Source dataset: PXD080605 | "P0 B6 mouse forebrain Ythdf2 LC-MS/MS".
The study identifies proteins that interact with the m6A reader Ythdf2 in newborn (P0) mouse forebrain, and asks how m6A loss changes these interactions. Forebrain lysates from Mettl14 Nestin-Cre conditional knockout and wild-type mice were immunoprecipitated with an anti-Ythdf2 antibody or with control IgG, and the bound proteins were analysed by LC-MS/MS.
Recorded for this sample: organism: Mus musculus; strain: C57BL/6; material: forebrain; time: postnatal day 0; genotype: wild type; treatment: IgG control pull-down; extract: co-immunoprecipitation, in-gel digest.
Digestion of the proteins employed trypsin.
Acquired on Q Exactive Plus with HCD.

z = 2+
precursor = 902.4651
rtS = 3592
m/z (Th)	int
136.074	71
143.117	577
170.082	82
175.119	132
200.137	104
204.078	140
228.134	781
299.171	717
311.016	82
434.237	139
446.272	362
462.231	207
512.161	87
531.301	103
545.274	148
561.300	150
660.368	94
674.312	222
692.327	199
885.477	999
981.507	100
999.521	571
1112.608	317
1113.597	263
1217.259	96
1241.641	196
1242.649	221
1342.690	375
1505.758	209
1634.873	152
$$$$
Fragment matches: 175.119 is y1, 446.272 is y4, 561.300 is y5, 660.368 is y6, 885.477 is y8, 999.521 is y9, 1112.608 is y10, 1241.641 is y11, 1342.690 is y12, 1505.758 is y13, 228.134 is b2, 299.171 is b3, 462.231 is b4, 692.327 is b6, 434.237 is y8-H2O++, 981.507 is y9-H2O, 545.274 is b5-H2O, 674.312 is b6-H2O, 143.117 is a1, 200.137 is a2, 136.074 is Y immonium, 1242.649 is y11 isotope
Call: (cam)-LGAYTEINPQVDTGIR
Assignment confidence: moderate
Alternative assignments: none
Precursor neutral mass: 1802.916 Da